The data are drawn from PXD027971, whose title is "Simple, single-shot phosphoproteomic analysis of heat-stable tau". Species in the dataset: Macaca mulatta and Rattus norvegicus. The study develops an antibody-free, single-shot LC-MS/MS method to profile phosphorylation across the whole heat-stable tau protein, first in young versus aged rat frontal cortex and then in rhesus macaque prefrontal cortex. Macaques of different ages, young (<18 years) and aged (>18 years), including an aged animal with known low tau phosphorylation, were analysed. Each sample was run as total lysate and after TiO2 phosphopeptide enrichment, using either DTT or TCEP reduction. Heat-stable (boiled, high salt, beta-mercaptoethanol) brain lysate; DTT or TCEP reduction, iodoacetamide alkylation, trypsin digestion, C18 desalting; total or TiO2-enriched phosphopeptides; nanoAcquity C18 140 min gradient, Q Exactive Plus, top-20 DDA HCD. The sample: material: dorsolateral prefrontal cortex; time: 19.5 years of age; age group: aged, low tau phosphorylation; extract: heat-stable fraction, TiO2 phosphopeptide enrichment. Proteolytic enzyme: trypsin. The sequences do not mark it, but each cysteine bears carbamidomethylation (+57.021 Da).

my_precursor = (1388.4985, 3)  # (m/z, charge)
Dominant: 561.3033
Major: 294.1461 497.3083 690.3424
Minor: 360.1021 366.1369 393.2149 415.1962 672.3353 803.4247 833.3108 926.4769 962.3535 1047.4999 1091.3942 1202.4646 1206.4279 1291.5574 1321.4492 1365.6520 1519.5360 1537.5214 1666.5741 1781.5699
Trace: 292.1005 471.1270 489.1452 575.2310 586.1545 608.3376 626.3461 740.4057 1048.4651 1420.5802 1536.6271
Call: KEDSDEEEEDDSEEDDEDDEDEDEDEDEIEPAVM(ox)K, probability 90%
Modifications: oxidation on M34; Chemical formula: C160H235N37O91S; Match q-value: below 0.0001
Annotated peaks: y2 = 294.1461 | internal-EDD = 360.1021 | y3 = 393.2149 | internal-PAVM(ox) = 415.1962 | internal-EEDD = 489.1452 | y5-CH4SO = 497.3083 | y5 = 561.3033 | b5 = 575.2310 | y6-CH4SO = 626.3461 | y6-H2O = 672.3353 | y6 = 690.3424 | y7 = 803.4247 | b7 = 833.3108 | b8 = 962.3535 | y9 = 1047.4999 | b9 = 1091.3942 | b10 = 1206.4279 | y11 = 1291.5574 | b11 = 1321.4492 | b13 = 1537.5214 | b14 = 1666.5741 | b15 = 1781.5699